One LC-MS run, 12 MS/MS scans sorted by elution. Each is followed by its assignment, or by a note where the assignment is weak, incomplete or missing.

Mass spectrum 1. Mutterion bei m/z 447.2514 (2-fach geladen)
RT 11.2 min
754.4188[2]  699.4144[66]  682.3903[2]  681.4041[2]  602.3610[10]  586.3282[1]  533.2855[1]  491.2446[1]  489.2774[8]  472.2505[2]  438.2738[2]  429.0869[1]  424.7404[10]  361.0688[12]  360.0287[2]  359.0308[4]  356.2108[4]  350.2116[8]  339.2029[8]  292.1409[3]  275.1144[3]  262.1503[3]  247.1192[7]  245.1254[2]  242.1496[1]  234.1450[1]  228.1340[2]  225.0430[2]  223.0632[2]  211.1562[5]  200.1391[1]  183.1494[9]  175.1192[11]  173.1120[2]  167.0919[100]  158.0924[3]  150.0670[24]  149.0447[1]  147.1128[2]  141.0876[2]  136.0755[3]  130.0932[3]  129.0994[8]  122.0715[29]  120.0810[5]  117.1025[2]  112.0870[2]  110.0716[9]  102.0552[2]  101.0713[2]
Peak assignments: 175.12 [y1], 262.15 [y2], 489.28 [y4], 602.36 [y5], 699.41 [y6], 350.21 [y6++], 292.14 [b2], 533.29 [b4], 158.09 [y1-NH3], 245.13 [y2-NH3], 472.25 [y4-NH3], 681.40 [y6-H2O], 682.39 [y6-NH3], 167.09 [a1], 200.14 [QV-CO internal], 228.13 [QV internal], 242.15 [IQ internal], 339.20 [PIQ internal], 438.27 [PIQV internal], 101.07 [Imm-Q], 110.07 [Imm-H], 112.09 [Imm-R-NH3]
Leading candidate: (cam)-HPIQVSR
Estimated probability: 0.55
Runners-up: H(cam)PIQVSR 0.35
The doubt is over which residue is modified.

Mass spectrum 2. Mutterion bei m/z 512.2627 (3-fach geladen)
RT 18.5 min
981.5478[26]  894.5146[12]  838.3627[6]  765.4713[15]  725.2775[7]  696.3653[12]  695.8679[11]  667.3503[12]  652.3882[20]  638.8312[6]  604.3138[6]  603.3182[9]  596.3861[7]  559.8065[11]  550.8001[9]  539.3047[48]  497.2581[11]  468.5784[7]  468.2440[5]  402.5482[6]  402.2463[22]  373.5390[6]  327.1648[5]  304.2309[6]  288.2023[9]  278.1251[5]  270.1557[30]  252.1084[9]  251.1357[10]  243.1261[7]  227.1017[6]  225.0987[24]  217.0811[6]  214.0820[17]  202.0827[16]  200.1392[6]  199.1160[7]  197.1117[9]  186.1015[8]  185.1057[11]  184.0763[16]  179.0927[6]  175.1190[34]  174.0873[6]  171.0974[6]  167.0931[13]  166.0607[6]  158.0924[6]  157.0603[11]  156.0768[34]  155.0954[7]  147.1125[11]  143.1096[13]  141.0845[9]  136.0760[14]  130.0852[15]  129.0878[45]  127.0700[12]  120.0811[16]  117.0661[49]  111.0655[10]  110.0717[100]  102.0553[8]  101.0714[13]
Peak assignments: 175.12 [y1], 288.20 [y2], 402.25 [y3], 539.30 [y4], 270.16 [y4++], 652.39 [y5], 765.47 [y6], 894.51 [y7], 981.55 [y8], 559.81 [y9++], 603.32 [y10++], 667.35 [y12++], 695.87 [y13++], 202.08 [b2], 158.09 [y1-NH3], 550.80 [y9-H2O++], 117.07 [a1], 174.09 [a2], 217.08 [SE internal], 225.10 [SH internal], 252.11 [HN internal], 102.06 [Imm-E], 110.07 [Imm-H], 696.37 [y13++ iso1]
Leading candidate: (cam)-SGGASHSELIHNLR
Estimated probability: 0.70
Runners-up: something else 0.30

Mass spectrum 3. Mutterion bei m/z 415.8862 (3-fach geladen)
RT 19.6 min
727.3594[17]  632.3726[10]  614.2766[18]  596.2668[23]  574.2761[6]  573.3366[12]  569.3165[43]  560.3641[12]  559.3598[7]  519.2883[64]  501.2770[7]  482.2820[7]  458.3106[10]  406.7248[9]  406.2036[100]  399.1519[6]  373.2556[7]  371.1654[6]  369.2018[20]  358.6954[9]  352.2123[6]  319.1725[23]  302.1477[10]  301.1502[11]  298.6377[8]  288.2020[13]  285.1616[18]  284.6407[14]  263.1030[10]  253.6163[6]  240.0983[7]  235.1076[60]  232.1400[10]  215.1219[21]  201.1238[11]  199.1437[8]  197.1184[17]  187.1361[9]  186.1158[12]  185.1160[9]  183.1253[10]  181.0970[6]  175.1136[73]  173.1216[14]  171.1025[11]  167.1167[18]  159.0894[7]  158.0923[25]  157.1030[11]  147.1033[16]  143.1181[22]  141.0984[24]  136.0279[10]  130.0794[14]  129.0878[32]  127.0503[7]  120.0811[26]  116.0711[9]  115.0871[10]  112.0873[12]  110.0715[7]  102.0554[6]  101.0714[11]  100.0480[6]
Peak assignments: 232.14 [y2], 319.17 [y3], 406.20 [y4], 519.29 [y5], 632.37 [y6], 301.15 [b2], 614.28 [b5], 727.36 [b6], 158.09 [y1-NH3], 302.15 [y3-NH3], 501.28 [y5-H2O], 399.15 [b3-NH3], 596.27 [b5-H2O], 298.64 [b5-H2O++], 112.09 [Imm-R-NH3]
Leading candidate: (cam)-KDDPTLLSSGR
Estimated probability: 0.70
Runners-up: something else 0.30

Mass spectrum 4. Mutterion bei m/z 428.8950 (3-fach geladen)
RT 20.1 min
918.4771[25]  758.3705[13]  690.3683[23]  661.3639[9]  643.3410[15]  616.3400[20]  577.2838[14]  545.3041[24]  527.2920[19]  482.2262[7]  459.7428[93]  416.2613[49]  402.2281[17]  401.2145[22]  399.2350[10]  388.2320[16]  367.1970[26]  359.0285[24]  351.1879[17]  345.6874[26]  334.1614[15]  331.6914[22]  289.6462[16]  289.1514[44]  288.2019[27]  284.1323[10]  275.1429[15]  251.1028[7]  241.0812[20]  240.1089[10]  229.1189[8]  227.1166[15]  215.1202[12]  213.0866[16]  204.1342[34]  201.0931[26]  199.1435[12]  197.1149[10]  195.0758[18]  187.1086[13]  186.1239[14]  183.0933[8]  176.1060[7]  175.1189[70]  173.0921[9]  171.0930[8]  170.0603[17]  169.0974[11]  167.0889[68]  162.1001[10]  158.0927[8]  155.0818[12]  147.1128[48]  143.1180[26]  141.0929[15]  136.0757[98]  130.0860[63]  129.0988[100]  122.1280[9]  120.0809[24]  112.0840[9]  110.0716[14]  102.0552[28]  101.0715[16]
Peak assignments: 147.11 [y1], 204.13 [y2], 367.20 [y3], 482.23 [y4], 351.19 [b2], 577.28 [b4], 690.37 [b5], 345.69 [b5++], 402.23 [b6++], 918.48 [b7], 459.74 [b7++], 130.09 [y1-NH3], 186.12 [y2-H2O], 187.11 [y2-NH3], 289.65 [y5-NH3++], 334.16 [b2-NH3], 102.06 [Imm-E], 110.07 [Imm-H], 136.08 [Imm-Y]
Leading candidate: H(cam)RPELIDYGK
Estimated probability: 0.50
Runners-up: (cam)-HRPELIDYGK 0.20; something else 0.30
The doubt is over which residue is modified.

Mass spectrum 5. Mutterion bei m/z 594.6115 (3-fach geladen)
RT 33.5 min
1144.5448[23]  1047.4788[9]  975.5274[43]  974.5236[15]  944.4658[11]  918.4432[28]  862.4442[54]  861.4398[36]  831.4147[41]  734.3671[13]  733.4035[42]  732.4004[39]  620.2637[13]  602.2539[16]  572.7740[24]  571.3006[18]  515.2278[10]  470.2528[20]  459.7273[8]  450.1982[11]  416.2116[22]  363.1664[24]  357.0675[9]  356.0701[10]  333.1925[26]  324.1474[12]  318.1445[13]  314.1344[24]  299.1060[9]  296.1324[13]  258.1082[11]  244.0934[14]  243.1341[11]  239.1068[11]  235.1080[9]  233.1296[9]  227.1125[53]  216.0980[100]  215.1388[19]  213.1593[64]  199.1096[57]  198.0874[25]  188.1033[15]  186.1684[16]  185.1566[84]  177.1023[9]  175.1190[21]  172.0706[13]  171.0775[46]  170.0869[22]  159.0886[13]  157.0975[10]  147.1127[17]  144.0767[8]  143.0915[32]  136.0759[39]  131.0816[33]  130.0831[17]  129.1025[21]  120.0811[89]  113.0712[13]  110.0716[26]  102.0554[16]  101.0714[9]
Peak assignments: 147.11 [y1], 333.19 [y2], 470.25 [y3], 571.30 [y4], 734.37 [y5], 831.41 [y6], 416.21 [y6++], 918.44 [y7], 459.73 [y7++], 1047.48 [y8], 1144.54 [y9], 572.77 [y9++], 216.10 [b2], 363.17 [b3], 450.20 [b4], 129.10 [y1-H2O], 227.11 [y3-NH3++], 198.09 [b2-H2O], 620.26 [b6-H2O], 131.08 [a1], 188.10 [a2], 235.11 [FS internal], 314.13 [SPE internal], 324.15 [HW internal], 102.06 [Imm-E], 110.07 [Imm-H], 120.08 [Imm-F], 136.08 [Imm-Y]
Leading candidate: (cam)-TGFSTSPESPYTHWK
Estimated probability: 0.70
Runners-up: something else 0.30

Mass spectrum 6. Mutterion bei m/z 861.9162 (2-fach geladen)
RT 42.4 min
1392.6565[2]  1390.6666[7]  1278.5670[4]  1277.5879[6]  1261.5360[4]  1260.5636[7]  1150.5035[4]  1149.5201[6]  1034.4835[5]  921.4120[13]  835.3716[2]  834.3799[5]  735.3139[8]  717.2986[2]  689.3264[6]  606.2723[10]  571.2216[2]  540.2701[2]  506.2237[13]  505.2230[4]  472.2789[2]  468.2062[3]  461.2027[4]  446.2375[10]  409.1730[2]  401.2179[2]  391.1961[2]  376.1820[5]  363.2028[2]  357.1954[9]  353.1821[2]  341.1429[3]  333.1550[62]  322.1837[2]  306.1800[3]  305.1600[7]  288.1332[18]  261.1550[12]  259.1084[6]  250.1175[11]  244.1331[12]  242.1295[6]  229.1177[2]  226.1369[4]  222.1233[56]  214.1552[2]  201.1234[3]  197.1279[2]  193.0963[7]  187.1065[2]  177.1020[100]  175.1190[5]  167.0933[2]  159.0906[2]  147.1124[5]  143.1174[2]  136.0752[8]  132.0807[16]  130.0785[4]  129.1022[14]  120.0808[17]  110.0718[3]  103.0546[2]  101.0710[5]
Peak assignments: 147.11 [y1], 261.16 [y2], 376.18 [y3], 505.22 [y4], 606.27 [y5], 735.31 [y6], 834.38 [y7], 921.41 [y8], 1149.52 [y10], 1277.59 [y11], 1390.67 [y12], 333.16 [b2], 446.24 [b3], 689.33 [b5], 129.10 [y1-H2O], 717.30 [y6-H2O], 1260.56 [y11-NH3], 177.10 [a1], 305.16 [a2], 187.11 [SV internal], 201.12 [IS internal], 229.12 [DI internal], 101.07 [Imm-Q], 120.08 [Imm-F]
Leading candidate: (cam)-FQIQDISVETEDNK
Estimated probability: 0.75
Runners-up: something else 0.25

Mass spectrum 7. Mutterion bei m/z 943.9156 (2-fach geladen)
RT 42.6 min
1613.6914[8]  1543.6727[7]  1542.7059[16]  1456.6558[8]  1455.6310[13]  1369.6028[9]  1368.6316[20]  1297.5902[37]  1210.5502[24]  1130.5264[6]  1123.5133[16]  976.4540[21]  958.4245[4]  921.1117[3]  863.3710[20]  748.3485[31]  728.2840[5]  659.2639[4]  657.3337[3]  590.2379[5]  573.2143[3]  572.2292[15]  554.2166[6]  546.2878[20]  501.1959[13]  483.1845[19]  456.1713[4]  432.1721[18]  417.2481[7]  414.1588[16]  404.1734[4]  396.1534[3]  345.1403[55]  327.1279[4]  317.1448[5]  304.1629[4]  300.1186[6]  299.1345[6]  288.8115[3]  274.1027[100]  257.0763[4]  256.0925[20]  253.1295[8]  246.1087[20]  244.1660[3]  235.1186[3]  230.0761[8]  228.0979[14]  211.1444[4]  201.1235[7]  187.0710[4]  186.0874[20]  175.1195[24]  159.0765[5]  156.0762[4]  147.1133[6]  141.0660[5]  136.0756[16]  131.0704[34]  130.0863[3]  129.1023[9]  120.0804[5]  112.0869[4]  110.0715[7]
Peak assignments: 175.12 [y1], 304.16 [y2], 417.25 [y3], 546.29 [y4], 748.35 [y6], 863.37 [y7], 976.45 [y8], 1123.51 [y9], 1210.55 [y10], 1297.59 [y11], 1368.63 [y12], 1455.63 [y13], 1542.71 [y14], 159.08 [b1], 274.10 [b2], 345.14 [b3], 432.17 [b4], 590.24 [b6], 256.09 [b2-H2O], 327.13 [b3-H2O], 414.16 [b4-H2O], 501.20 [b5-H2O], 572.23 [b6-H2O], 659.26 [b7-H2O], 246.11 [a2], 317.14 [a3], 187.07 [DA internal], 112.09 [Imm-R-NH3], 120.08 [Imm-F]
Leading candidate: (cam)-TDASSASSFLDSDELER
Estimated probability: 0.90
Elemental formula: C76H119N21O35
Calculated mass: 1885.8177 Da
Precursor error: -0.6 ppm
Intensity explained: 68%
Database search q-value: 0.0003

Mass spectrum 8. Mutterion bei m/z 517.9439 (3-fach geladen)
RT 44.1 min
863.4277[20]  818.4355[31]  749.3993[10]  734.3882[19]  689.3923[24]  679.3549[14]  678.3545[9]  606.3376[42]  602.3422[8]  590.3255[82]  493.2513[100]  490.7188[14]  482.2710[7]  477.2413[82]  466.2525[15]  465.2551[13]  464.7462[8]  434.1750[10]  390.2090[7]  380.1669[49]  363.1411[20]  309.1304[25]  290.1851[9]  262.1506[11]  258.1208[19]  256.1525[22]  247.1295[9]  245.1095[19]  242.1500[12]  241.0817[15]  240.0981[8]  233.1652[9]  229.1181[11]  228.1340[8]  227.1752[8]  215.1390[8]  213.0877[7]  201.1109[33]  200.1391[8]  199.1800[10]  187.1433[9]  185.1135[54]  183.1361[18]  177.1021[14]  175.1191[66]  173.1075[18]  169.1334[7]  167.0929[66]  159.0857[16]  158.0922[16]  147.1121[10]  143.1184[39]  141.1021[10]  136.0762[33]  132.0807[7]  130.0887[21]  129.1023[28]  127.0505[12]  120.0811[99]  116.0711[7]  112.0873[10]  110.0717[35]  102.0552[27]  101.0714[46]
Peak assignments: 175.12 [y1], 262.15 [y2], 390.21 [y3], 477.24 [y4], 590.33 [y5], 689.39 [y6], 818.44 [y7], 309.13 [b2], 380.17 [b3], 493.25 [b4], 247.13 [b4++], 606.34 [b5], 734.39 [b6], 863.43 [b7], 158.09 [y1-NH3], 464.75 [y8-H2O++], 363.14 [b3-NH3], 167.09 [a1], 465.26 [a4], 199.18 [LI-CO internal], 227.18 [LI internal], 229.12 [EV internal], 242.15 [IQ internal], 101.07 [Imm-Q], 102.06 [Imm-E], 110.07 [Imm-H], 112.09 [Imm-R-NH3]
Leading candidate: (cam)-HNALIQEVISQSR
Estimated probability: 0.60
Runners-up: H(cam)NALIQEVISQSR 0.15; something else 0.25
The doubt is over which residue is modified.

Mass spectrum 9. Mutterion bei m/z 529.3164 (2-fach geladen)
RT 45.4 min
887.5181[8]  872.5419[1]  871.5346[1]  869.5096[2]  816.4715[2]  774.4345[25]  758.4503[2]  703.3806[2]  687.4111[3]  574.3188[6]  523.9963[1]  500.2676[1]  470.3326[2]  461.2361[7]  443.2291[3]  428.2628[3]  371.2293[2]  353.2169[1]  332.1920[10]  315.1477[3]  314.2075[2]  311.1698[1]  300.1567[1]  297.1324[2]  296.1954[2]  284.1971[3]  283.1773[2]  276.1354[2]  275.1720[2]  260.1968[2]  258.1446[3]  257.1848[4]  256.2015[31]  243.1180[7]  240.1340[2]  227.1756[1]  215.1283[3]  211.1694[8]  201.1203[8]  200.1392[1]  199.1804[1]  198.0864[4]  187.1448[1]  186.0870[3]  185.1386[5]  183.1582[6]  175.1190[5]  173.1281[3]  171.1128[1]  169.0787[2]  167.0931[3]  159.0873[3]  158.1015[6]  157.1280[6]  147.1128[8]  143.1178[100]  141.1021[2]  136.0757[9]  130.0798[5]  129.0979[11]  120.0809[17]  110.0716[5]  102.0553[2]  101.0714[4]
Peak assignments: 147.11 [y1], 275.17 [y2], 332.19 [y3], 461.24 [y4], 574.32 [y5], 687.41 [y6], 774.43 [y7], 887.52 [y8], 171.11 [b1], 284.20 [b2], 371.23 [b3], 258.14 [y2-NH3], 443.23 [y4-H2O], 869.51 [y8-H2O], 353.22 [b3-H2O], 143.12 [a1], 256.20 [a2], 186.09 [GQ internal], 199.18 [LL-CO internal], 227.18 [LL internal], 296.20 [LSL-H2O internal], 300.16 [LEG internal], 314.21 [LSL internal], 101.07 [Imm-Q], 102.06 [Imm-E]
Leading candidate: (cam)-ILSLLEGQK
Estimated probability: 0.90
Elemental formula: C47H84N12O15
Calculated mass: 1056.6179 Da
Precursor error: +0.3 ppm
Intensity explained: 60%
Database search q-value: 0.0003

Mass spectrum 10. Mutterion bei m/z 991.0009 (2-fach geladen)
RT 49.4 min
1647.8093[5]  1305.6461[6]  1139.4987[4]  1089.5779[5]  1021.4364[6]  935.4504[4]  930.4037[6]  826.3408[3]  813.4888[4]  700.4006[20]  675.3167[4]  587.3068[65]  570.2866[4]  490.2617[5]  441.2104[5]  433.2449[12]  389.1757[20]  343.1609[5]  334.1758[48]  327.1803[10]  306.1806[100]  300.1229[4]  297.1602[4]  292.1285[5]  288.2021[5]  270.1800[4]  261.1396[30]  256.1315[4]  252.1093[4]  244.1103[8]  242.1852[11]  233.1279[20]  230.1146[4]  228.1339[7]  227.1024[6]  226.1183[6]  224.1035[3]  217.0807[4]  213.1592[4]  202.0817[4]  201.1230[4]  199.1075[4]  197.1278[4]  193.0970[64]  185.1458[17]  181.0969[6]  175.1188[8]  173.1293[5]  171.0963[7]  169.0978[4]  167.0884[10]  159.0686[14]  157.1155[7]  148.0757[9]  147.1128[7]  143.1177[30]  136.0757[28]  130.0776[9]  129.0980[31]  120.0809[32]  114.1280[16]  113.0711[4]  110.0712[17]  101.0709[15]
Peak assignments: 147.11 [y1], 490.26 [y5], 587.31 [y6], 700.40 [y7], 813.49 [y8], 1089.58 [y10], 1305.65 [y12], 1647.81 [y15], 334.18 [b2], 433.24 [b3], 1021.44 [b8], 570.29 [y6-NH3], 193.10 [a1], 306.18 [a2], 181.10 [PT-H2O internal], 199.11 [PT internal], 213.16 [LV internal], 217.08 [DT internal], 228.13 [VQ internal], 230.11 [TGA internal], 343.16 [VQD internal], 441.21 [PTGAN internal], 101.07 [Imm-Q], 120.08 [Imm-F], 136.08 [Imm-Y]
Leading candidate: (cam)-YLVQDTDEFILPTGANK
Estimated probability: 0.70
Runners-up: something else 0.30

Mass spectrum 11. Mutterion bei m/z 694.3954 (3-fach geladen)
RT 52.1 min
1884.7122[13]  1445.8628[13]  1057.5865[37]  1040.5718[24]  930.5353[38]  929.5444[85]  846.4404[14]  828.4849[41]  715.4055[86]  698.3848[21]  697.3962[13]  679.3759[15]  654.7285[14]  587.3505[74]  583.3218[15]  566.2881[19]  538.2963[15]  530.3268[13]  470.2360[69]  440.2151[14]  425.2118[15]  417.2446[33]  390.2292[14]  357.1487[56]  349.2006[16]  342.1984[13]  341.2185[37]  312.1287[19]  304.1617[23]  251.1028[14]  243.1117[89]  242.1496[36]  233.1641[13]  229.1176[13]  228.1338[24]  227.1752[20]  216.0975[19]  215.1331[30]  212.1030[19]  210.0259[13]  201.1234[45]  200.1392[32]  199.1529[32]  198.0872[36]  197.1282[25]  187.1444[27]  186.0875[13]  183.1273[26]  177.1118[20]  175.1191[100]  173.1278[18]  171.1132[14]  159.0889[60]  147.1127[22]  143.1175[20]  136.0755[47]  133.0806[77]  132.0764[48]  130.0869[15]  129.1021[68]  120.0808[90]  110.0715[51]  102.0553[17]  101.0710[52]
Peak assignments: 175.12 [y1], 304.16 [y2], 417.24 [y3], 530.33 [y4], 587.35 [y5], 715.41 [y6], 828.48 [y7], 929.54 [y8], 1057.59 [y9], 243.11 [b2], 357.15 [b3], 470.24 [b4], 583.32 [b5], 697.40 [y6-H2O], 698.38 [y6-NH3], 349.20 [y6-H2O++], 1040.57 [y9-NH3], 566.29 [b5-NH3], 679.38 [b6-NH3], 341.22 [NLL internal], 101.07 [Imm-Q], 102.06 [Imm-E]
Leading candidate: (cam)-GQNLLLTNLQTIQGILER
Estimated probability: 0.70
Runners-up: something else 0.30

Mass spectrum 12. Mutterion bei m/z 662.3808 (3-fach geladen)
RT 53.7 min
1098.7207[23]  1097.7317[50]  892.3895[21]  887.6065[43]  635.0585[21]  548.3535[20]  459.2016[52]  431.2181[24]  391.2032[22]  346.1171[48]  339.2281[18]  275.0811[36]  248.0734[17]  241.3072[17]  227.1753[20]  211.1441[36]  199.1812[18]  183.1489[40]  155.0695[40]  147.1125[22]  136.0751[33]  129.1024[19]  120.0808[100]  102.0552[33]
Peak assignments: 548.35 [y4], 887.61 [y7], 275.08 [b2], 346.12 [b3], 459.20 [b4], 183.15 [PI-CO internal], 199.18 [IL-CO internal], 211.14 [PI internal], 227.18 [IL internal], 102.06 [Imm-E], 120.08 [Imm-F]
Leading candidate: (cam)-C(cam)GAIAEQTPILLLFLLR
Estimated probability: 0.40
Runners-up: something else 0.60

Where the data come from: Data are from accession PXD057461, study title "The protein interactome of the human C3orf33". The sample derives from Homo sapiens. The study maps the protein interaction partners of the poorly characterised human protein C3orf33. U2OS cells stably expressing C3orf33 with an N-terminal or C-terminal 3xFlag tag were used for anti-Flag affinity purification followed by mass spectrometry. Sample details: strain: U2OS; material: cells; genotype: stable expression of 3xFlag-tagged C3orf33; treatment: anti-Flag affinity purification; medium: DMEM high glucose with 10% FBS; extract: anti-Flag bead eluate (3xFlag peptide competition). Peptides were produced with trypsin as the protease. Data were collected on Q Exactive.